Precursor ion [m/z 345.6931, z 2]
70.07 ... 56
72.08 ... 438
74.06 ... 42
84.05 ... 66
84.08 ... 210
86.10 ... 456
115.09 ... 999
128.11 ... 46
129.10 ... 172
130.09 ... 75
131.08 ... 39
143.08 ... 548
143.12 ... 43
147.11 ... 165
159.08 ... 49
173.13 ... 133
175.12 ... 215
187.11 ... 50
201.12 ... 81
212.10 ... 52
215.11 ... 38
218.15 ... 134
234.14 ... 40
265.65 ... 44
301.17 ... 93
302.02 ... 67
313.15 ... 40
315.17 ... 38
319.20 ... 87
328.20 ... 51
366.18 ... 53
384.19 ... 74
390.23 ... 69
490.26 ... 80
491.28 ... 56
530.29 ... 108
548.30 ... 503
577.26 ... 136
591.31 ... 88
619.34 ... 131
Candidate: AAGTATAK
Match probability: 99%
Other contenders: none
PTMs: none | Molecular formula: C28H51N9O11 | Calculated monoisotopic mass: 689.3708 Da | Error: +1.2 ppm | Species: Mus musculus
What each peak is: [(147.11, "y1+"), (218.15, "y2+"), (319.20, "y3+"), (390.23, "y4+"), (491.28, "y5+"), (548.30, "y6+"), (619.34, "y7+"), (143.08, "b2+"), (129.10, "y1-H2O+"), (130.09, "y1-NH3+"), (201.12, "y2-NH3+"), (187.11, "y4-NH3++"), (530.29, "y6-H2O+"), (265.65, "y6-H2O++"), (301.17, "y7-H2O++"), (115.09, "a2+"), (131.08, "GT-CO internal"), (159.08, "GT internal"), (74.06, "Imm-T"), (84.08, "Imm-K-NH3")]

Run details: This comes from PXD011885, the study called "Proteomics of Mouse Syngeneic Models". This sample is of Mus musculus origin. Ten commonly used mouse syngeneic tumor models were characterised by proteomics, alongside genomics and transcriptomics, to compare them with human tumors for immuno-oncology model selection. Cells grown in vitro and tumors grown in immunocompetent strain-matched mice were split into membrane-enriched and soluble fractions. These runs are membrane fractions, one per model. Lysis in 100 mM sodium carbonate; 20,000 g pellet as membrane fraction solubilised in RIPA; FASP digestion with trypsin/LysC; nano-LC C18 EASY-Spray column on Q Exactive, label-free (LFQ). Sample details: strain: EMT6; tumor type: breast cancer; extract: membrane-enriched fraction. Enzymatic digestion was performed using trypsin. Acquisition: HCD on Q Exactive.